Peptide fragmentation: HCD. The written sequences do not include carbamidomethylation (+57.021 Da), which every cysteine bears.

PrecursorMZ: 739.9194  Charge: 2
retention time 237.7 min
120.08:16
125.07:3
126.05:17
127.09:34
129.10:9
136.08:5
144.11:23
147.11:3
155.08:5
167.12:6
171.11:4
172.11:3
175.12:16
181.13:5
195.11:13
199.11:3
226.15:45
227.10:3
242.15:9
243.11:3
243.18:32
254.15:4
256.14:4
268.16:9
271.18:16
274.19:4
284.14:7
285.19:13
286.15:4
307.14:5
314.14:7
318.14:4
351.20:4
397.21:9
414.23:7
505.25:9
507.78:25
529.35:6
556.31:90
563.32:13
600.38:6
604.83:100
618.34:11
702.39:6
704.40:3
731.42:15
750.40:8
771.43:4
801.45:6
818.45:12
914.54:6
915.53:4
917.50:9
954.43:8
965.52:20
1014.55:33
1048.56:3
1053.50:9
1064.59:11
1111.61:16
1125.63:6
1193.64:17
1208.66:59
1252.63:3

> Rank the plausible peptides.
[+43.0058]-KVPPPWLIAMQR, secure

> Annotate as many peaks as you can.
[(144.11, "a1"), (167.12, "int PP-28"), (172.11, "b1"), (175.12, "y1"), (195.11, "int PP"), (243.18, "a2"), (254.15, "b2-17"), (271.18, "b2"), (286.15, "y2-17"), (351.20, "b3-17"), (505.25, "y4"), (507.78, "y8(2+)"), (556.31, "y9(2+)"), (604.83, "y10(2+)"), (618.34, "y5"), (731.42, "y6"), (917.50, "y7"), (1014.55, "y8"), (1111.61, "y9"), (1208.66, "y10")]

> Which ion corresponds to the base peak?
Ion: y10(2+). m/z: 604.83. Corresponds to the last 10 residues (PPPWLIAMQR), charge 2+.